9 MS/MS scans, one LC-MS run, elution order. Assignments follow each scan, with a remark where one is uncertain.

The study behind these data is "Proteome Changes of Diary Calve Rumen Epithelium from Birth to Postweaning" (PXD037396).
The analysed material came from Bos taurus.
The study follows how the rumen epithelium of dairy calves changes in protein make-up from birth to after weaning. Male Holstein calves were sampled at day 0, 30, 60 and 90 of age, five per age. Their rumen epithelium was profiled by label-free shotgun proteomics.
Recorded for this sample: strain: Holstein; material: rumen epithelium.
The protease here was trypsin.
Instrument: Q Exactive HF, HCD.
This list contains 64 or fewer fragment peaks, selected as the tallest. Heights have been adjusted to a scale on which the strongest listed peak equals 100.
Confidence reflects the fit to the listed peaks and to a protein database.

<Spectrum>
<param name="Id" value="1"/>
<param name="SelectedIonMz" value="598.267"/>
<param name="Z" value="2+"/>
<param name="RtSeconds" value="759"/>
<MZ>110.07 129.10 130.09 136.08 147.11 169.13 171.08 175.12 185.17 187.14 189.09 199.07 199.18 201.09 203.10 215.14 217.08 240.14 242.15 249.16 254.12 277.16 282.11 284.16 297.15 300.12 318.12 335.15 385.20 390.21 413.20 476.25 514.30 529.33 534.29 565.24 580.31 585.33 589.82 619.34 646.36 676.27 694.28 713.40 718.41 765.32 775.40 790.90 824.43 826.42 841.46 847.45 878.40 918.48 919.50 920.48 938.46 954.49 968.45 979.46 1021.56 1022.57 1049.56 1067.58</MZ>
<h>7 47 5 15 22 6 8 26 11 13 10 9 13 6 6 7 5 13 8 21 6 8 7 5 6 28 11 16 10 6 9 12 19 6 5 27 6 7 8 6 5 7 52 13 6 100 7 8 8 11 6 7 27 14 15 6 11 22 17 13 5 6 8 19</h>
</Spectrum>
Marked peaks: y1 +R 175.12, y2 +C(+57.02) 335.15, y4 +TE 565.24, y5 +E 694.28, y6 +A 765.32, y7 +L 878.40, y8 +T 979.46, b2 +ES 217.08, b3 +T 318.12, y5-H2O 676.27, b2-H2O 199.07, b3-H2O 300.12, b4-H2O 413.20, a2 189.09
Rank 1: ESTLAETEC(+57.02)R
Probability correct: 0.99
Mods: carbamidomethylation on C9; Calculated monoisotopic mass: 1194.5187 Da; Bonds covered: 7 of 9; Specificity: one end was not made by the enzyme; Order not fixed by the main ion series: E1-S2, T7-E8

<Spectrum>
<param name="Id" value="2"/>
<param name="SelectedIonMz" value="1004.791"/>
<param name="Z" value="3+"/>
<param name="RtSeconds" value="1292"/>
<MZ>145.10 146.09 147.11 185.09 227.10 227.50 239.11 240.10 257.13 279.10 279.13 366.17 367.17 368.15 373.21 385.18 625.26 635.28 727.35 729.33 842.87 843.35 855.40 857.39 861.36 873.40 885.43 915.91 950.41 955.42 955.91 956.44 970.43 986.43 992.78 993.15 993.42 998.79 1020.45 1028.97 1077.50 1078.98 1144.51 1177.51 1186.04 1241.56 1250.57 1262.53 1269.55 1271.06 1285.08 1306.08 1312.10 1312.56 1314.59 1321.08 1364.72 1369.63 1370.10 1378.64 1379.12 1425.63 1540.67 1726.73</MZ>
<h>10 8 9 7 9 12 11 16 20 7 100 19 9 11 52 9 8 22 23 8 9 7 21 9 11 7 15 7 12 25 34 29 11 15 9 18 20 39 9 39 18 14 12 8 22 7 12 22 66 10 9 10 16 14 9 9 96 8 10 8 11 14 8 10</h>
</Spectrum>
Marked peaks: y1 +K 147.11, y3 +PE 373.21, y17(2+) 1028.97, y20(2+) +SQV 1186.04, y21(2+) +E 1250.57, y22(2+) +Q 1314.59, y23(2+) +Q 1378.64, b2 +QQ 257.13, b3 +Q 385.18, b7 857.39, b8 +V 956.44, b14(2+) 842.87, b21(2+) 1271.06, y17-NH3(2+) 1020.45, y21-H2O(2+) 1241.56, y22-NH3(2+) 1306.08, y23-H2O(2+) 1369.63, y23-NH3(2+) 1370.10, b2-H2O 239.11, b2-NH3 240.10, b3-H2O 367.17, b3-NH3 368.15, b5-NH3 625.26, b21-NH3(2+) 1262.53, parent-H2O(3+) 998.79
Rank 1: QQQQESQVPEVHVEQQQQESQVPEK with a calcium ion in place of two protons (+37.947 Da) (unlocalised)
Probability correct: 0.40

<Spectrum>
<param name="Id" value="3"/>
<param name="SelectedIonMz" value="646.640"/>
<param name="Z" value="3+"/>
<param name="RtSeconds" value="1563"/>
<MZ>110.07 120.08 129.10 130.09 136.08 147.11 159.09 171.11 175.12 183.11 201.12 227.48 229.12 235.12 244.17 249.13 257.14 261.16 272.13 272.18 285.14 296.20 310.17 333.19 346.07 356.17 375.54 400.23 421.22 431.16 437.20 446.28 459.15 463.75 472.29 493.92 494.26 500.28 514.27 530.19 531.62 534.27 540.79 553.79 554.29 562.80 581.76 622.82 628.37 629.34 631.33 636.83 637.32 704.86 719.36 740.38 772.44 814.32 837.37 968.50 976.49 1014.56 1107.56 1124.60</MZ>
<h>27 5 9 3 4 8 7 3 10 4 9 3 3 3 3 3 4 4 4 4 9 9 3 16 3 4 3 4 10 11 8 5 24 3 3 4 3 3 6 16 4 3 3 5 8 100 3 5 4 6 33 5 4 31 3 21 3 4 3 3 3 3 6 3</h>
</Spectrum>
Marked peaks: y1 +R 175.12, y3 +PQ 400.23, y8(2+) 463.75, y9(2+) +T 514.27, y10 +P 1124.60, y10(2+) 562.80, y11(2+) +H 631.33, y12(2+) +F 704.86, y13(2+) +A 740.38, y14(3+) +L 531.62, b3 +C(+39.99)SD 346.07, b4 +L 459.15, b5 +A 530.19, b7 +FH 814.32, y10-NH3 1107.56, y10-H2O(2+) 553.79, y10-NH3(2+) 554.29, y11-NH3(2+) 622.82, a4 431.16, int HP 235.12, int FH-CO 257.14, int FH 285.14, int AFH 356.17, imm. H 110.07, imm. F 120.08
Rank 1: C(+39.99)SDLAFHPTQNAGRPQR
Probability correct: 0.70

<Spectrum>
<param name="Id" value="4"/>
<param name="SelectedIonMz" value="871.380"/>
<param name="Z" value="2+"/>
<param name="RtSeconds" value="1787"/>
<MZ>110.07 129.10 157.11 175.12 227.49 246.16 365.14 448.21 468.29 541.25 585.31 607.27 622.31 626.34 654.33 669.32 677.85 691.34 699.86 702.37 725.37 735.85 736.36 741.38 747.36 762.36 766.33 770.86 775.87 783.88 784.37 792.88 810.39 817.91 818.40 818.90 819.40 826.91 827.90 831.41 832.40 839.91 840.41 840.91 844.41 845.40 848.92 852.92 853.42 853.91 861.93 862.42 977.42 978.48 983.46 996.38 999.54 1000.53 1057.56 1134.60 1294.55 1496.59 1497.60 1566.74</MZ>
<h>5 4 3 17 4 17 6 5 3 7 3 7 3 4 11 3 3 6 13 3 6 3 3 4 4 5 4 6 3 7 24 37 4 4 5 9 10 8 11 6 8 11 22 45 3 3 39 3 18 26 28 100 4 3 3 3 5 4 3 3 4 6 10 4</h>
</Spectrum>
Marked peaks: no assignments
Rank 1: not identified

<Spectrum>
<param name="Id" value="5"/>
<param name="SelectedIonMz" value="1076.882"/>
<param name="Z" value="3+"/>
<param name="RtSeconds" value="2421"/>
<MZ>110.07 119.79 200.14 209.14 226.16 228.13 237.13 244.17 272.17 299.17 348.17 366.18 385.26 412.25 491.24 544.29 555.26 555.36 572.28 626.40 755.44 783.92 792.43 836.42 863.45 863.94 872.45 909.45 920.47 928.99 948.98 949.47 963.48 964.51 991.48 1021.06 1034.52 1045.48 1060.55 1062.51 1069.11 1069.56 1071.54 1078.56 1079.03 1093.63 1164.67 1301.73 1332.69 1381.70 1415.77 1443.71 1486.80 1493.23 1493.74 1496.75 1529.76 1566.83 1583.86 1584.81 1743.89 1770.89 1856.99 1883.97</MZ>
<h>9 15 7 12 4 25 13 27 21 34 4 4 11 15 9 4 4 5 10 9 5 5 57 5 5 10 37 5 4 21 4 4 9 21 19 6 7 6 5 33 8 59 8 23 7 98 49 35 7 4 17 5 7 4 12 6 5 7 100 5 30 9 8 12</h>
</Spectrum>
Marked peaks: y2 +PK 244.17, y9 1071.54, y16(2+) 948.98, y25(2+) 1496.75, b2 +HV 237.13, b3 +E 366.18, b7 863.45, b11 1332.69, b24(2+) 1443.71, b25(2+) +V 1493.23, y2-H2O 226.16, b3-H2O 348.17, b9-H2O(2+) 544.29, a2 209.14, imm. H 110.07, b25(2+)+i 1493.74
Rank 1: HVELQQQELQVPEVHVELQQQESQVPK and a sodium ion in place of a proton (+21.982 Da), position not fixed by the fragments
Probability correct: 0.40

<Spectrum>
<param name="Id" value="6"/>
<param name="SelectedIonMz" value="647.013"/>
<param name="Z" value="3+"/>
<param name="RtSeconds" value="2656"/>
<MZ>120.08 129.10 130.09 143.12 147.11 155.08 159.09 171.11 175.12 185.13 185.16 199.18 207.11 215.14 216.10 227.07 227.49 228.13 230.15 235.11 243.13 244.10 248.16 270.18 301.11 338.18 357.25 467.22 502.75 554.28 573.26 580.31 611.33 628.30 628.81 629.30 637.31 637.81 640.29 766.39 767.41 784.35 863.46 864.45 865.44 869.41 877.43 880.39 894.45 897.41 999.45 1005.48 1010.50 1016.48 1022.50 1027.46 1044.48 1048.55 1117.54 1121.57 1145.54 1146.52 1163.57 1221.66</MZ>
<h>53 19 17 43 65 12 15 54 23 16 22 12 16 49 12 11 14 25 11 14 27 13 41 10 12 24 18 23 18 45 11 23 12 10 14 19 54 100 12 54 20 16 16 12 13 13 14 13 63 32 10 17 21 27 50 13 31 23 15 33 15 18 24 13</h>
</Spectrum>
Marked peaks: y1 +K 147.11, y3 +PL 357.25, y11 1221.66, y11(2+) 611.33, b2 +FS 235.11, y1-H2O 129.10, y1-NH3 130.09, a2 207.11, imm. F 120.08
Rank 1: FSQELLSN(+0.98)GQLNHLPLK
Probability correct: 0.35
Close rivals: FSQELLSNGQLN(+0.98)HLPLK, probability 0.10

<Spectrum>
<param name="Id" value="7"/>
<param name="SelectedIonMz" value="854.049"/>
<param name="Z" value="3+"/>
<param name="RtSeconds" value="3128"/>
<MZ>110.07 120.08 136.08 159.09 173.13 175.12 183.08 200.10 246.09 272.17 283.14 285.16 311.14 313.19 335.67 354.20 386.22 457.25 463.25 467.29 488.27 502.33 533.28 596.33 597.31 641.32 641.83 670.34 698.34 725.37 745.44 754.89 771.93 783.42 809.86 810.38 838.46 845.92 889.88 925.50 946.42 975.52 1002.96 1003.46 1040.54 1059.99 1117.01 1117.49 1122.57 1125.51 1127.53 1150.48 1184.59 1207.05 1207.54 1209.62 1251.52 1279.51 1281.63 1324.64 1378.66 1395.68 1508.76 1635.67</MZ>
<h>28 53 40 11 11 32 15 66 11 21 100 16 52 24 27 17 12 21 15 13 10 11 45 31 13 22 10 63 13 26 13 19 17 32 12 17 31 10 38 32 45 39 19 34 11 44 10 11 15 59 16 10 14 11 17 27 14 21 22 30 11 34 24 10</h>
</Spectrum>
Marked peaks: y1 +R 175.12, y2 +P 272.17, y3 +N 386.22, y4 +F 533.28, y5 +H 670.34, y5(2+) 335.67, y6 +L 783.42, y8 +AA 925.50, y8(2+) 463.25, y9 +D 1040.54, y11 +GS 1184.59, y12 +P 1281.63, y12(2+) 641.32, y15(2+) +GE(+21.98)E 809.86, y16(2+) +C(+57.02) 889.88, y17(2+) +L 946.42, y18(2+) +L 1002.96, y19(2+) +N 1059.99, y20(2+) +M 1125.51, y21(2+) +Y 1207.05, b2 +FY 311.14, b9 1150.48, b10 +E 1279.51, y20-NH3(2+) 1117.01, a2 283.14, a10 1251.52, int MN 246.09, imm. H 110.07, imm. F 120.08, imm. Y 136.08, y18(2+)+i 1003.46
Rank 1: FYMNLLC(+57.02)GEEPGSDAALHFNPR + a sodium ion in place of a proton (+21.982 Da) (site open)
Probability correct: 0.90

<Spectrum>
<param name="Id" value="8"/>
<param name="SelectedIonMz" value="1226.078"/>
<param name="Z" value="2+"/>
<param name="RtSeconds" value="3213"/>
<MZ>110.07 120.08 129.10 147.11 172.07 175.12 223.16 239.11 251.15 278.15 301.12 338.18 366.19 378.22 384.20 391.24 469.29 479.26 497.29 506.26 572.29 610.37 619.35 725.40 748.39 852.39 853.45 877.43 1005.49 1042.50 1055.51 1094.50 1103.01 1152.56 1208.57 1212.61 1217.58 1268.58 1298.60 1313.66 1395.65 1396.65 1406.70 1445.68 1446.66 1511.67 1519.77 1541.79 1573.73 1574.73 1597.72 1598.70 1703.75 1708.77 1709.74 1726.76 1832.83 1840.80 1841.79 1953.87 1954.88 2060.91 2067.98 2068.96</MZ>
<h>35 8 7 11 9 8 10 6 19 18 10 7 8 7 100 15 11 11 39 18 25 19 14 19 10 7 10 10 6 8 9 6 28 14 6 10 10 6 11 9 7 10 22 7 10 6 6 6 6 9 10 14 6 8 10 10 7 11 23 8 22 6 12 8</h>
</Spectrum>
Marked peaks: y1 +K 147.11, y2 +M 278.15, y3 +L 391.24, y4 +D 506.26, y5 +L 619.35, y6 +E 748.39, y7 +E 877.43, y8 +Q 1005.49, y9 +F 1152.56, y11 +Q(+0.98)D 1396.65, y12 +D 1511.67, y13 +S 1598.70, y14 +Q 1726.76, y15 +D 1841.79, y16 +L 1954.88, y17 +L 2067.98, y18(2+) +H 1103.01, b3 +FVH 384.20, b4 +L 497.29, b5 +L 610.37, b6 +D 725.40, b7 +Q 853.45, b9 +SD 1055.51, b12 +Q(+0.98)DF 1446.66, b13 +Q 1574.73, b14 +E 1703.75, b14(2+) 852.39, b15 +E 1832.83, b17 +LD 2060.91, y1-H2O 129.10, y14-H2O 1708.77, y14-NH3 1709.74, y18-NH3(2+) 1094.50, b3-H2O 366.19, a4 469.29, parent-NH3(2+) 1217.58, int HL-CO 223.16, int HL 251.15, int HLLD 479.26, imm. H 110.07, imm. F 120.08
Rank 1: FVHLLDQSDQ(+0.98)DFQEELDLMK
Probability correct: 0.80

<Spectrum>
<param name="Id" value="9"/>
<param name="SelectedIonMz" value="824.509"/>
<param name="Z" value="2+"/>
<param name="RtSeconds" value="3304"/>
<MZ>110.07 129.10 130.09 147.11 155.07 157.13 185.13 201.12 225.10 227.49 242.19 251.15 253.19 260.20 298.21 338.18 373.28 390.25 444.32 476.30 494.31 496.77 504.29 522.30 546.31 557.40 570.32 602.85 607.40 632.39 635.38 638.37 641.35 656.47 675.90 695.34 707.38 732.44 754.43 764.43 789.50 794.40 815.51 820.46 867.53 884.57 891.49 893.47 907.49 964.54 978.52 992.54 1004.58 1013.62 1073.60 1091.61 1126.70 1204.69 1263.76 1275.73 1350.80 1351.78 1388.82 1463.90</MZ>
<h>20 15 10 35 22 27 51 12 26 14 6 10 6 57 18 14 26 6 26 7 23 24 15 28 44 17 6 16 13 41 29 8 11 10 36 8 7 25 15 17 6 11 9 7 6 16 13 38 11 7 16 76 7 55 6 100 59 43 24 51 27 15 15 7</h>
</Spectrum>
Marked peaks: y1 +K 147.11, y2 +L 260.20, y3 +L 373.28, y4 +A 444.32, y5 +L 557.40, y6 +V 656.47, y8 +EV 884.57, y9 +E 1013.62, y10 +L 1126.70, y11 +H 1263.76, y11(2+) 632.39, y12 +S 1350.80, y12(2+) 675.90, y13(2+) +L 732.44, b2 +AL 185.13, b3 +L 298.21, b5 +SH 522.30, b6 +L 635.38, b7 +E 764.43, b8 +E 893.47, b9 +V 992.54, b9(2+) 496.77, b10 +V 1091.61, b10(2+) 546.31, b11 +L 1204.69, b11(2+) 602.85, b12 +A 1275.73, b12(2+) 638.37, b13 +L 1388.82, y1-H2O 129.10, y1-NH3 130.09, b5-H2O 504.29, b10-H2O 1073.60, a2 157.13, a5 494.31, a6 607.40, a9 964.54, parent-H2O(2+) 815.51, int LS 201.12, int SH 225.10, int HL 251.15, int LSH 338.18, imm. H 110.07
Rank 1: ALLSHLEEVVLALLK
Probability correct: 0.75